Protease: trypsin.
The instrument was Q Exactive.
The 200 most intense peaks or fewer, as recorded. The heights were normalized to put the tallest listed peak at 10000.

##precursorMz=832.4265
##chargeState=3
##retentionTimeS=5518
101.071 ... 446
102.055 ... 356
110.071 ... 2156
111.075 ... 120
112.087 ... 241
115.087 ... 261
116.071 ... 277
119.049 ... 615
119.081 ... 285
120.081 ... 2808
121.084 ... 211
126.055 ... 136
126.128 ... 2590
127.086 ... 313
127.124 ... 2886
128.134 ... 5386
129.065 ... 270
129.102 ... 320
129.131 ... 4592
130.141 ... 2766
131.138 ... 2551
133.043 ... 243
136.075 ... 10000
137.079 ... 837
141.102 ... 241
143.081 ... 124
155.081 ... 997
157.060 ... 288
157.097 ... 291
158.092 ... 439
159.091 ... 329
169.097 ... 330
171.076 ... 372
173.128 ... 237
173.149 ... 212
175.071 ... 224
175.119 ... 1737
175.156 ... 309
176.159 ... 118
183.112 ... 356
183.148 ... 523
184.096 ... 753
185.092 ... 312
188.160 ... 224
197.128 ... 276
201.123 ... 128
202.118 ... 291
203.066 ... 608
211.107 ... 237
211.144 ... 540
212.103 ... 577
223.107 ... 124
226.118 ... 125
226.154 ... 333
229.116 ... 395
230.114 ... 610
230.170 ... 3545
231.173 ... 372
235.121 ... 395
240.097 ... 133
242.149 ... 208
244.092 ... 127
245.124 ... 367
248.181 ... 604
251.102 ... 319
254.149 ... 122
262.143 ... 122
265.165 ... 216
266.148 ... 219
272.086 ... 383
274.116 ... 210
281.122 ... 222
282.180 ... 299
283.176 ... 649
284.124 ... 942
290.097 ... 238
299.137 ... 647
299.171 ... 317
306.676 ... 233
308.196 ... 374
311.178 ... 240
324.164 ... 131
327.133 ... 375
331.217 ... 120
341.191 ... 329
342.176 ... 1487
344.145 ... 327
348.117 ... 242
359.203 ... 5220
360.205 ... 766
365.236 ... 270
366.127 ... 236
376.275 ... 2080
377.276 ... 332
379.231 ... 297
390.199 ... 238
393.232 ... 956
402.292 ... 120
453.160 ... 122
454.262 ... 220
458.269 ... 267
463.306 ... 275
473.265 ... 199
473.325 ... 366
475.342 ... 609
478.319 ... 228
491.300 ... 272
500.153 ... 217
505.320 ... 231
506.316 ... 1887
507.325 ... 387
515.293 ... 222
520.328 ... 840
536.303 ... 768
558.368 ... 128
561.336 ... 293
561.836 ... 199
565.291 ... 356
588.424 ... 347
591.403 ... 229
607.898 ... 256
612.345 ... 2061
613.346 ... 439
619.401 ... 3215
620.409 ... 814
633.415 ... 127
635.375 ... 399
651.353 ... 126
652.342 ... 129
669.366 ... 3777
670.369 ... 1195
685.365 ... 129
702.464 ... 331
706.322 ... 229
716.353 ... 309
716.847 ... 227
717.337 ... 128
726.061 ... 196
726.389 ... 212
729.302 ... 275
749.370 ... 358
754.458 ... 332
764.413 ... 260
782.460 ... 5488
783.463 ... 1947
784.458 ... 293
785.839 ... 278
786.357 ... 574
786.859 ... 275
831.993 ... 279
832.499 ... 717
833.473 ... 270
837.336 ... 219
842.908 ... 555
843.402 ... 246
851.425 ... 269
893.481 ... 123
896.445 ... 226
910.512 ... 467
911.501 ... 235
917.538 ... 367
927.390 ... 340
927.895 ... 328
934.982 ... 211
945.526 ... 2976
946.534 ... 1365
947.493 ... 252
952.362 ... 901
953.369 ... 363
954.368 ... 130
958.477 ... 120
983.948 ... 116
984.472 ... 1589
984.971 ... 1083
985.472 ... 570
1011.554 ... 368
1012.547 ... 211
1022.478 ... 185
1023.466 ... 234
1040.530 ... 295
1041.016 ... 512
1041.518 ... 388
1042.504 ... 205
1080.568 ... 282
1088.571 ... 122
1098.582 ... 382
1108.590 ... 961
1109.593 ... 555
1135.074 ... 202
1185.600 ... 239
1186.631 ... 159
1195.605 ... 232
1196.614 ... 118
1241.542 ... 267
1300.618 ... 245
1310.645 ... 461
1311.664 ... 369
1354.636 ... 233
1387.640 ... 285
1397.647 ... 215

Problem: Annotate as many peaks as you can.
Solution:
- 175.119: y1 +R
- 359.203: y3 +PS
- 458.269: y4 +V
- 515.293: y5 +G
- 612.345: y6 +P
- 306.676: y6(2+)
- 669.366: y7 +G
- 910.512: y9 +QL
- 1011.554: y10 +T
- 1098.582: y11 +S
- 393.232: b1 +(tmt)-Y
- 506.316: b2 +L
- 619.401: b3 +L
- 782.460: b4 +Y
- 945.526: b5 +Y
- 1108.590: b6 +Y
- 1310.645: b8 +SD
- 158.092: y1-NH3
- 245.124: y2-NH3
- 341.191: y3-H2O
- 342.176: y3-NH3
- 651.353: y7-H2O
- 652.342: y7-NH3
- 893.481: y9-NH3
- 1080.568: y11-H2O
- 365.236: a1
- 478.319: a2
- 591.403: a3
- 127.086: int(GP-CO)
- 129.102: int(GV-CO)
- 155.081: int(GP)
- 157.060: int(SS-H2O)
- 157.097: int(GV)
- 175.071: int(SS)
- 185.092: int(PS)
- 197.128: int(VP)
- 202.118: int(TQ-CO)
- 203.066: int(SD)
- 212.103: int(GPG)
- 223.107: int(YS-CO)
- 230.114: int(TQ)
- 242.149: int(QL)
- 251.102: int(YS)
- 254.149: int(PGV)
- 272.086: int(SDS-H2O)
- 290.097: int(SDS)
- 299.137: int(YY-CO)
- 299.171: int(QLG)
- 327.133: int(YY)
- 348.117: int(YSD-H2O)
- 366.127: int(YSD)
- 453.160: int(YSDS)
- 101.071: immonium Q
- 112.087: immonium R-NH3
- 136.075: immonium Y
- 230.170: tag ion
- 126.128: reporter
- 127.124: reporter
- 128.134: reporter
- 129.131: reporter
- 130.141: reporter
- 131.138: reporter
- 137.079: immonium Y isotope
- 231.173: tag ion isotope
- 360.205: y3 isotope
- 507.325: b2 isotope
- 613.346: y6 isotope
- 620.409: b3 isotope
- 670.369: y7 isotope
- 783.463: b4 isotope
- 946.534: b5 isotope
- 1109.593: b6 isotope

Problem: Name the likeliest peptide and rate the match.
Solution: (tmt)-YLLYYYSDSSTQLGPGVPSR
Certainty: 0.99

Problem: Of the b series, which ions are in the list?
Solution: b1, b2, b3, b4, b5, b6 and b8.

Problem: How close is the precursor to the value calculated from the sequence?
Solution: Calculated m/z: 832.4267; error: -0.3 ppm.

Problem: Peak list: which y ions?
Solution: y1, y3, y4, y5, y6, y7, y9, y10 and y11.

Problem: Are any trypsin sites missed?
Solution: No missed cleavages.